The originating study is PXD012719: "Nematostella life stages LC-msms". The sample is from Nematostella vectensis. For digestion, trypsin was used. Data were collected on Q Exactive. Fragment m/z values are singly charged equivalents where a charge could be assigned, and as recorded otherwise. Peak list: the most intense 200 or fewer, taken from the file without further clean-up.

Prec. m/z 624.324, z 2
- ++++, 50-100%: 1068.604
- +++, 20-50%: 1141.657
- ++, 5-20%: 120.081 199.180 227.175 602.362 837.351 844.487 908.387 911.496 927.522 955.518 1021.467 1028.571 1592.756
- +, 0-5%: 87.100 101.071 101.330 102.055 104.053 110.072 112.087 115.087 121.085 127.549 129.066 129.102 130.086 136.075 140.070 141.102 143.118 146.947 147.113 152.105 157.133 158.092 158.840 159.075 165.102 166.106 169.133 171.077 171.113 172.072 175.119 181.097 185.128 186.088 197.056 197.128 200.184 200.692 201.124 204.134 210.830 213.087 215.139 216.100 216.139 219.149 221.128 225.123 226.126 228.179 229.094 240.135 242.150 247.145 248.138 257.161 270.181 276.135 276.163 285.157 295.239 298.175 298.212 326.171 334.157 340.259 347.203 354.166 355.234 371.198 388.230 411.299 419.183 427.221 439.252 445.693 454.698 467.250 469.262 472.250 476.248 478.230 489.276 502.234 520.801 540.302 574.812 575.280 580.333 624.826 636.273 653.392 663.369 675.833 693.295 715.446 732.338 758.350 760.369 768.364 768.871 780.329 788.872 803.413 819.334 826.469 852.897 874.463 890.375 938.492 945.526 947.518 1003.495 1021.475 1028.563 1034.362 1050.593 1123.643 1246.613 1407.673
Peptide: LIIAGSGC(cam)EATR
Conf.: 0.99
Molecular formula: C51H90N16O18S | Explained intensity: 23% | Observed mass: 1246.633 Da | Order not fixed by the main ion series: none
Peaks accounted for: Imm-E at 102.055, Imm-R-NH3 at 112.087, y1-NH3 at 158.092, y1 at 175.119, a2 at 199.180, a2 isotope at 200.184, b2 at 227.175, b2 isotope at 228.179, internal IAG at 242.150, y2 at 276.163, internal IIA at 298.212, b3 at 340.259, y3 at 347.203, internal IIAG at 355.234, b4 at 411.299, y8²⁺ at 419.183, y9-H2O²⁺ at 445.693, y9²⁺ at 454.698, y4 at 476.248, y10-H2O²⁺ at 502.234, y5 at 636.273, y6 at 693.295, y7 at 780.329, y8-H2O at 819.334, y8 at 837.351, y9-H2O at 890.375, y9 at 908.387, y10 at 1021.475